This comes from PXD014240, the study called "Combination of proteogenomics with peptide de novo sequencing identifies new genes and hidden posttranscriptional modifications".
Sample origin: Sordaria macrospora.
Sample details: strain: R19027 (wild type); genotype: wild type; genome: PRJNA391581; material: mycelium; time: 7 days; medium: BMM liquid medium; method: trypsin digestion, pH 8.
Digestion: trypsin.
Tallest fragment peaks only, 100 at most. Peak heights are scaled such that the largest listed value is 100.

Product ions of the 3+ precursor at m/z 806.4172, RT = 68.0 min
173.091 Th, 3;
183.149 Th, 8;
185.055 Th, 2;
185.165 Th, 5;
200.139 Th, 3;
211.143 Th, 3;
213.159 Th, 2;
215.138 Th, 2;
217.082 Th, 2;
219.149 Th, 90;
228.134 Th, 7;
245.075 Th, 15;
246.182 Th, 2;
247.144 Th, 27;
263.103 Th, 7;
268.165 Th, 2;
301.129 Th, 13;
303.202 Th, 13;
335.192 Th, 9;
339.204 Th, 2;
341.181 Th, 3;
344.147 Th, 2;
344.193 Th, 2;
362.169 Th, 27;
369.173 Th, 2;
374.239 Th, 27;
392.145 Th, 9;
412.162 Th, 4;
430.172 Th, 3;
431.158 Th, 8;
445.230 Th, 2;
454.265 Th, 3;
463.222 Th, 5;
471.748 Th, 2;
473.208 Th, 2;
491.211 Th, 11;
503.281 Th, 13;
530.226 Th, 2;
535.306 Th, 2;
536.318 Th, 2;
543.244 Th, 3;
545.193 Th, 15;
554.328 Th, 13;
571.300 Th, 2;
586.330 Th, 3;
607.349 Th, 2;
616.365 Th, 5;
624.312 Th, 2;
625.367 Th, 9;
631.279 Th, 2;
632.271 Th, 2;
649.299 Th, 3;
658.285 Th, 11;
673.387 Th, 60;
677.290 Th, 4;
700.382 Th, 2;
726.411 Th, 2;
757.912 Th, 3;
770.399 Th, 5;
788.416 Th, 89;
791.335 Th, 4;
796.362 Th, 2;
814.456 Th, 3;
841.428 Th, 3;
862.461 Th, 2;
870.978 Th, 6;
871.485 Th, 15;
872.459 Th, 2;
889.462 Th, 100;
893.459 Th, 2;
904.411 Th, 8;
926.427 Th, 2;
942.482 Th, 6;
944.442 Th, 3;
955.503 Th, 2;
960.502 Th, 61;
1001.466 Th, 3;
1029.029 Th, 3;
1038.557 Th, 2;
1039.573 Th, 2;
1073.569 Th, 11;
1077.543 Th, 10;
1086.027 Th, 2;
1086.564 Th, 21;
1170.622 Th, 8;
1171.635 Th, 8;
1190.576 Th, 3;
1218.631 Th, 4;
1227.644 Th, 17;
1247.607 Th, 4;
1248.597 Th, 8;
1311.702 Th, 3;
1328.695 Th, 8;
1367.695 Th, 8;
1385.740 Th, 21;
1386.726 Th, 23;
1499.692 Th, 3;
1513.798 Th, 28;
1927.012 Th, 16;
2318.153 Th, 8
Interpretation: VFDEWNIKGTGPLATN[+0.9840]GIEAGVK - confident
Mass error: +1.0 ppm; Bond coverage: 21 of 22; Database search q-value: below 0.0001; Protein: Glucose-methanol-choline oxidoreductase N-terminal domain-containing protein (SMACR_06860, A0A8S8Z9Q7); Residues: 339-361; Species: Sordaria macrospora; Measured neutral mass: 2416.230 Da; Residues whose order the peaks leave open: V22-K23
Fragment ions:
- int AT, 173.09
- int PL-CO, 183.15
- int NI-CO, 200.14
- int PL, 211.14
- int TN[+0.9840], 217.08
- a_2, 219.15
- int NI, 228.13
- int DE, 245.08
- y_2, 246.18
- b_2, 247.14
- int FD, 263.10
- int GPL, 268.17
- int WN, 301.13
- y_3, 303.20
- int GPLA, 339.20
- int KGTG, 344.19
- b_3, 362.17
- y_4, 374.24
- int FDE, 392.15
- int EWN-H2O, 412.16
- int EWN, 430.17
- int DEW, 431.16
- y_9(2+), 445.23
- y_10-H2O(2+), 471.75
- b_4-H2O, 473.21
- b_4, 491.21
- y_5, 503.28
- y_6, 616.37
- b_11(2+), 624.31
- a_5, 649.30
- y_7, 673.39
- b_5, 677.29
- y_8-H2O, 770.40
- y_8, 788.42
- b_6, 791.34
- y_18-NH3(2+), 862.46
- y_18(2+), 870.98
- y_9, 889.46
- b_7, 904.41
- y_10-H2O, 942.48
- y_19-NH3(2+), 955.50
- y_10, 960.50
- y_11, 1073.57
- b_21-H2O(2+), 1077.54
- y_12, 1170.62
- y_12+i, 1171.64
- b_10, 1190.58
- y_13, 1227.64
- b_11, 1247.61
- y_14-NH3, 1311.70
- y_14, 1328.70
- y_15-H2O, 1367.70
- y_15, 1385.74
- y_16, 1513.80
- y_19, 1927.01
- y_22, 2318.15